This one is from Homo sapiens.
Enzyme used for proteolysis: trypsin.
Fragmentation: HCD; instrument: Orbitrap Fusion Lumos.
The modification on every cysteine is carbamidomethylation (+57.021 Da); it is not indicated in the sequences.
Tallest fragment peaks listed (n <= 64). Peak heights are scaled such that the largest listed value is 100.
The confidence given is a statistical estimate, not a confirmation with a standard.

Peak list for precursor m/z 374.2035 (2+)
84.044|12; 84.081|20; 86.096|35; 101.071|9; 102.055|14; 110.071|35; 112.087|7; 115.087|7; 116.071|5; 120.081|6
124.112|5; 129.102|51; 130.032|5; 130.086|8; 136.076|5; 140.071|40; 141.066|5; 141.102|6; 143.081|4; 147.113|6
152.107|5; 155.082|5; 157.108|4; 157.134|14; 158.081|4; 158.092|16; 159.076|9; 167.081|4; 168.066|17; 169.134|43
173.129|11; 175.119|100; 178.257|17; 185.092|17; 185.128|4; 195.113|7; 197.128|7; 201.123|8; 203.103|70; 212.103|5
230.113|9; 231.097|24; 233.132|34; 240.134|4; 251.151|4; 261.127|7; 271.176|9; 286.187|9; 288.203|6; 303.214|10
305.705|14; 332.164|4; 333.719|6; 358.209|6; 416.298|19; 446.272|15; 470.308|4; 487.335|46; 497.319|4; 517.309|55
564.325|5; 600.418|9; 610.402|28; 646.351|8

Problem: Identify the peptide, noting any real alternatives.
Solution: TEAASLR - 98%

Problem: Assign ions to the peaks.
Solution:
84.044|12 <imm(E-H2O)>; 84.081|20 <?>; 86.096|35 <imm(L/I)>; 101.071|9 <?>; 102.055|14 <imm(E)>; 110.071|35 <?>; 112.087|7 <imm(R-NH3)>; 115.087|7 <?>; 116.071|5 <?>; 120.081|6 <?>
124.112|5 <?>; 129.102|51 <?>; 130.032|5 <?>; 130.086|8 <?>; 136.076|5 <?>; 140.071|40 <?>; 141.066|5 <?>; 141.102|6 <?>; 143.081|4 <?>; 147.113|6 <?>
152.107|5 <?>; 155.082|5 <?>; 157.108|4 <y1-H2O>; 157.134|14 <?>; 158.081|4 <?>; 158.092|16 <y1-NH3>; 159.076|9 <?>; 167.081|4 <?>; 168.066|17 <?>; 169.134|43 <?>
173.129|11 <?>; 175.119|100 <y1>; 178.257|17 <?>; 185.092|17 <?>; 185.128|4 <?>; 195.113|7 <?>; 197.128|7 <?>; 201.123|8 <?>; 203.103|70 <a2>; 212.103|5 <int(AAS-H2O)>
230.113|9 <int(AAS)>; 231.097|24 <b2>; 233.132|34 <?>; 240.134|4 <?>; 251.151|4 <?>; 261.127|7 <?>; 271.176|9 <y2-NH3>; 286.187|9 <?>; 288.203|6 <y2>; 303.214|10 <?>
305.705|14 <?>; 332.164|4 <?>; 333.719|6 <?>; 358.209|6 <y3-NH3>; 416.298|19 <?>; 446.272|15 <y4>; 470.308|4 <?>; 487.335|46 <?>; 497.319|4 <?>; 517.309|55 <y5>
564.325|5 <?>; 600.418|9 <?>; 610.402|28 <?>; 646.351|8 <y6>

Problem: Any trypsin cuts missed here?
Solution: Count: 0.

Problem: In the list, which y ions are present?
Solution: y1, y2, y4, y5 and y6.

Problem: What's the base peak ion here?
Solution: What appears at m/z 175.119 is y1, namely the last residue (R), charge 1+.